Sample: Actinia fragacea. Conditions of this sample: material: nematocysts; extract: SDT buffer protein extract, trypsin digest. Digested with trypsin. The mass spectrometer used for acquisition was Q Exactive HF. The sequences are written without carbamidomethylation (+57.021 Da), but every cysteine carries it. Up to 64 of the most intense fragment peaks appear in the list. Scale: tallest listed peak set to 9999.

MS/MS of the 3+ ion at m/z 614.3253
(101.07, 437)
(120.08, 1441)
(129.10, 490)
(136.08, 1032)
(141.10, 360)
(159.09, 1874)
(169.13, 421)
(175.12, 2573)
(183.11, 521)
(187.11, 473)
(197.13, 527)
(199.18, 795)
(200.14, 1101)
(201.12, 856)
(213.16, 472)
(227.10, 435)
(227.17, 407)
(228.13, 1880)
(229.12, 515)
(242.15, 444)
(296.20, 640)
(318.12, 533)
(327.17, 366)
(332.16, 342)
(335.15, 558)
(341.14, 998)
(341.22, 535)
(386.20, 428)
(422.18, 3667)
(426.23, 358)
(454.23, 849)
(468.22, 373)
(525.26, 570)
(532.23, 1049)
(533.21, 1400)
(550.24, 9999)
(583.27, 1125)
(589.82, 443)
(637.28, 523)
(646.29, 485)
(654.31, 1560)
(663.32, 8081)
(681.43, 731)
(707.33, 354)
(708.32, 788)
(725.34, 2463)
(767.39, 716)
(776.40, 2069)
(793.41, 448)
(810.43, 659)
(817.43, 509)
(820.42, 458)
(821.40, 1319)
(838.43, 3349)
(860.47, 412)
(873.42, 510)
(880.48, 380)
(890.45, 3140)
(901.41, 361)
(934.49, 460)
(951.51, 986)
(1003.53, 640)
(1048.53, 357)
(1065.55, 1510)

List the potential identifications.
APENLEALLNLLQSCR
Reliability: confident, 99%
Runners-up: -

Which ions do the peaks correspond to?
101.07 (immonium Q) | 141.10 (a2) | 175.12 (y1) | 199.18 (LL-CO internal) | 200.14 (NL-CO internal) | 227.10 (PE internal) | 227.17 (LL internal) | 228.13 (NL internal) | 242.15 (LQ internal) | 318.12 (y2-NH3) | 332.16 (y5^2+) | 335.15 (y2) | 341.14 (PEN internal) | 341.22 (LLN internal) | 422.18 (y3) | 454.23 (PENL internal) | 525.26 (b5) | 532.23 (y4-H2O) | 533.21 (y4-NH3) | 550.24 (y4) | 583.27 (PENLE internal) | 637.28 (b6-NH3) | 646.29 (y5-NH3) | 654.31 (b6) | 663.32 (y5) | 707.33 (b7-H2O) | 708.32 (b7-NH3) | 725.34 (b7) | 776.40 (y6) | 810.43 (a8) | 820.42 (b8-H2O) | 821.40 (b8-NH3) | 838.43 (b8) | 873.42 (y7-NH3) | 890.45 (y7) | 934.49 (b9-NH3) | 951.51 (b9) | 1003.53 (y8) | 1048.53 (b10-NH3) | 1065.55 (b10)